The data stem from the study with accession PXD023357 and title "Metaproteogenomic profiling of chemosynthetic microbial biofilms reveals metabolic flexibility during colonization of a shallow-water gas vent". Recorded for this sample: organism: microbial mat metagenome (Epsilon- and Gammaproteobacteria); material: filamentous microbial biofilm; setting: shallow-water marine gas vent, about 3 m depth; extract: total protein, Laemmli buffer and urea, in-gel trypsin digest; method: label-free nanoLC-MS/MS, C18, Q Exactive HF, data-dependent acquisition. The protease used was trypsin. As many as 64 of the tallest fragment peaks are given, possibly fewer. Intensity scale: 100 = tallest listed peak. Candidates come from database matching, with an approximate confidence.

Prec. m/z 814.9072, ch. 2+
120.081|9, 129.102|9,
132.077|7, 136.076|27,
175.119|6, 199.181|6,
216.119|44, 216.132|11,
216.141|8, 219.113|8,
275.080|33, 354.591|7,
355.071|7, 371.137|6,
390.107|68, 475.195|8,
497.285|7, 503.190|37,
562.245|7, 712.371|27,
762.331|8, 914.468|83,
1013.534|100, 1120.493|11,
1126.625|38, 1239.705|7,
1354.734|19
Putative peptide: NC(+57.02)DLIVTTGGTGPAPR (0.99)
Modifications: carbamidomethylation on C2
Molecular formula: C67H113N21O24S
Theoretical neutral mass: 1627.7988 Da
Error: +0.6 ppm
Backbone bonds with an ion: 8 of 15
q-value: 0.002
Measured neutral mass: 1627.800 Da
Peptide ends: one end was not made by the enzyme
Residues the ladder does not order: N1-C2, G9-T11, G12-P15
Matched peaks:
mz,ion
175.119,y1
275.080,b2
390.107,b3
475.195,a4
497.285,y5
503.190,b4
712.371,y8
914.468,y10
1013.534,y11
1126.625,y12
1239.705,y13
1354.734,y14